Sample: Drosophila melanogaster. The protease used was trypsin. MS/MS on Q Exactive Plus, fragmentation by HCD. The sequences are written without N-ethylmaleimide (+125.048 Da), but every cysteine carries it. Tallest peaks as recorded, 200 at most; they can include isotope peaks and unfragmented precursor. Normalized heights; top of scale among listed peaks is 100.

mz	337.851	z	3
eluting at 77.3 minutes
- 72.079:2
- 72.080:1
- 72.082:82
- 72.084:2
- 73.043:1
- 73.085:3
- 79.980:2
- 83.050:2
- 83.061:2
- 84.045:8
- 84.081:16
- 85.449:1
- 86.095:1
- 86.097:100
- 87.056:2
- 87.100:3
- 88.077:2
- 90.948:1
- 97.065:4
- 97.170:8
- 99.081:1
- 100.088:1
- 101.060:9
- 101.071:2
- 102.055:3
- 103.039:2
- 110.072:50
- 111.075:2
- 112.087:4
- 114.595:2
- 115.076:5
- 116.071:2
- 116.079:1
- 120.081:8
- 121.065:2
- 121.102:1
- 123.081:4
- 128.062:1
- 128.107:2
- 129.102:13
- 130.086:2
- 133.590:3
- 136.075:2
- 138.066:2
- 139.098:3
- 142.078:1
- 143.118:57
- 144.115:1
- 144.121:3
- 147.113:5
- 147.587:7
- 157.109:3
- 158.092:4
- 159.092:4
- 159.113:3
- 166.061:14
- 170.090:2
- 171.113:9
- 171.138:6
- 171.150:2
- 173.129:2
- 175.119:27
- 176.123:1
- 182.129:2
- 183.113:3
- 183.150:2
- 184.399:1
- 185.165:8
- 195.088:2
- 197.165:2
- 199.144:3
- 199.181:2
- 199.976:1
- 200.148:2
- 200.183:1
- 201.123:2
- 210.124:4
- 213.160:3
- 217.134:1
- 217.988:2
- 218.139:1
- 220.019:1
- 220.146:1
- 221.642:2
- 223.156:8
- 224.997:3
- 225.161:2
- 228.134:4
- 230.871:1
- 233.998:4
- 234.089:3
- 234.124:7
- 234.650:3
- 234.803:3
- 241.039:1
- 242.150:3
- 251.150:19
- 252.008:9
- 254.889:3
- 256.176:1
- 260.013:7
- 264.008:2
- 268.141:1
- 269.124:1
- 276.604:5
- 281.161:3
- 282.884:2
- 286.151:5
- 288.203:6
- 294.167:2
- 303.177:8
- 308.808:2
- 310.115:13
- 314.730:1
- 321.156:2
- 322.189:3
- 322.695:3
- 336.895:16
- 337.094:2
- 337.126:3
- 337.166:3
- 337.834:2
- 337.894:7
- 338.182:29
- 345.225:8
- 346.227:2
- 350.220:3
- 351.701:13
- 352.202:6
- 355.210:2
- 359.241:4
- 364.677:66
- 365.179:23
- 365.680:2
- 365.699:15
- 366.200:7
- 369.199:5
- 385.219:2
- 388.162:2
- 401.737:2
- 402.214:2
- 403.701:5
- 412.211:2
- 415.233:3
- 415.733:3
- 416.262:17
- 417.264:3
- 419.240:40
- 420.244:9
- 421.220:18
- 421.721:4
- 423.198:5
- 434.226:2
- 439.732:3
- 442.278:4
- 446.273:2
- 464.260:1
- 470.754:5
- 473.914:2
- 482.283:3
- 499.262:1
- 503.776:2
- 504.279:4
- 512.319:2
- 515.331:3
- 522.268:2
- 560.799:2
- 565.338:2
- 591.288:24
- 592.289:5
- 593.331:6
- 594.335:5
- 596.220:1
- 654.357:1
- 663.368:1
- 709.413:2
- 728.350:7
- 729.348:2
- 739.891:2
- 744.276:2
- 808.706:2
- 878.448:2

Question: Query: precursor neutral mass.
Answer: The value is 1010.531 Da, the product of (m/z − 1.00728) and 3.

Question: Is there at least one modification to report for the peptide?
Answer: None.

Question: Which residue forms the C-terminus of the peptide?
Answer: Arginine, R.

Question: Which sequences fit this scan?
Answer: AVIHGDPFR
How sure: 99%
Competing matches: -

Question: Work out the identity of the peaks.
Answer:
72.082: V immonium
73.085: V immonium M+1
86.097: L/I immonium
87.100: L/I immonium M+1
110.072: H immonium
111.075: H immonium M+1
112.087: R-NH3 immonium
120.081: F immonium
143.118: a(2)
144.121: a(2) M+1
157.109: y(1)-H2O
158.092: y(1)-NH3
171.113: b(2)
175.119: y(1)
176.123: y(1) M+1
185.165: internal VI-CO
195.088: internal HG
210.124: y(3)²⁺
213.160: internal VI
223.156: internal IH-CO
251.150: internal IH
310.115: internal HGD
322.189: y(2)
350.220: internal VIH
364.677: y(6)²⁺
365.179: y(6)²⁺ M+1
365.680: y(6)²⁺ M+2
402.214: y(3)-NH3
412.211: y(7)-H2O²⁺
419.240: y(3)
420.244: y(3) M+1
421.220: y(7)²⁺
421.721: y(7)²⁺ M+1
423.198: internal IHGD
470.754: y(8)²⁺
591.288: y(5)
592.289: y(5) M+1
728.350: y(6)
729.348: y(6) M+1

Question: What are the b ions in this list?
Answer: b2.

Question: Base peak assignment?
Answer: m/z 86.097, ion L/I immonium, the immonium ion of leucine or isoleucine.